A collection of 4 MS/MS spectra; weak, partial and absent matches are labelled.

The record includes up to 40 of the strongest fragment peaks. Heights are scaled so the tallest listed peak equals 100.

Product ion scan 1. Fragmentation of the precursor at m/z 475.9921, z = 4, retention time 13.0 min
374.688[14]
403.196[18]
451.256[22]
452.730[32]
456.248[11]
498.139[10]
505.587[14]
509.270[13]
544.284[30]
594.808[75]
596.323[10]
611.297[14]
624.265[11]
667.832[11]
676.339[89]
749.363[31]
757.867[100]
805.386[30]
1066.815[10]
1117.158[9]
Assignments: y7^2 451.256 | y9^2 544.284 | y10^2 594.808 | y11^2 676.339 | y12^2 757.867 | y12^3 505.587 | y11-NH3^2 667.832 | y12-NH3^2 749.363
Candidates: {"SVSLYYTGEKGQRQER": "90%"}
Elemental formula: C81H129N25O28 | Order taken from the database: S1-L4, G8-E9, K10-R16

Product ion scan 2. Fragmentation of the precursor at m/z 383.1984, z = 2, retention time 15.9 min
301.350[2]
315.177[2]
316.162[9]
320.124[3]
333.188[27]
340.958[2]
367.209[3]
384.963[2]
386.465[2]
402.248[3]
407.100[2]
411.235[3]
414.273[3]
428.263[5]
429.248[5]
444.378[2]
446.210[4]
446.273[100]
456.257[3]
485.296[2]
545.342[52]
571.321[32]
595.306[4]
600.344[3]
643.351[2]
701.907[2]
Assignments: y3 333.188 | y4 446.273 | b3 320.124 | y3-H2O 315.177 | y3-NH3 316.162 | y4-H2O 428.263 | y4-NH3 429.248
Candidates: {"DGFISAR": "70%"}

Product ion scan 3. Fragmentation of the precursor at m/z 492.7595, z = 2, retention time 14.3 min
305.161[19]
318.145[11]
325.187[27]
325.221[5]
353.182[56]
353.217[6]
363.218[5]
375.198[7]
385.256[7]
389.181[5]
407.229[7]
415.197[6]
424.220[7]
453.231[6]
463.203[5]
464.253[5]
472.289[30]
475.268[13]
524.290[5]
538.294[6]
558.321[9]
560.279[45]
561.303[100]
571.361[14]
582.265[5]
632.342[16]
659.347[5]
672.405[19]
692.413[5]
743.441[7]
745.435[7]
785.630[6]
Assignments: y3 407.229 | y4 464.253 | y5 561.303 | y6 632.342 | b3 353.182 | b4 424.220 | b6-H2O 560.279 | a3 325.187 | internal PGY 318.145 | internal APGY 389.181 | internal PGYP 415.197
Candidates: {"(pyro)-QQLAPGYPK": "95%"}
Elemental formula: C46H69N11O13 | Order taken from the database: Q1-L3, Y7-K9

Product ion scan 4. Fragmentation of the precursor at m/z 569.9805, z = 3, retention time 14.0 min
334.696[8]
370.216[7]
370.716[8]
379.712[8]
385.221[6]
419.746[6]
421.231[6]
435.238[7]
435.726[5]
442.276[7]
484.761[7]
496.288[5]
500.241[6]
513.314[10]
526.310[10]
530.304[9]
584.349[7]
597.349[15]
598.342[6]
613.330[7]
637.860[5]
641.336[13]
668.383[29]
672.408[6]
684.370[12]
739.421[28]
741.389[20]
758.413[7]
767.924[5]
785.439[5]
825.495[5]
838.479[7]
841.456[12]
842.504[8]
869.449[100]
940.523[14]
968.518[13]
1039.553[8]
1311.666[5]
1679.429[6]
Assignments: y6^2 370.716 | b4 370.216 | b6 597.349 | b7 668.383 | b7^2 334.696 | b8 739.421 | b11 968.518 | b11^2 484.761 | b16-H2O^2 758.413
Candidates: {"VAQAARAAAASPPSRQR": "90%"}
Elemental formula: C70H122N28O22 | Order taken from the database: V1-A4, A5-R6, A9-S11, P12-R17

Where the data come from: Organism: Mus musculus. Soluble chromatin was affinity-purified on streptavidin beads via biotinylated dCas9, digested with trypsin on the beads, and cleaned on C-tips. Peptides were analysed by LC-MS/MS on a Q Exactive. The protein sample was treated with trypsin for digestion. Run on Q Exactive, fragmented with HCD.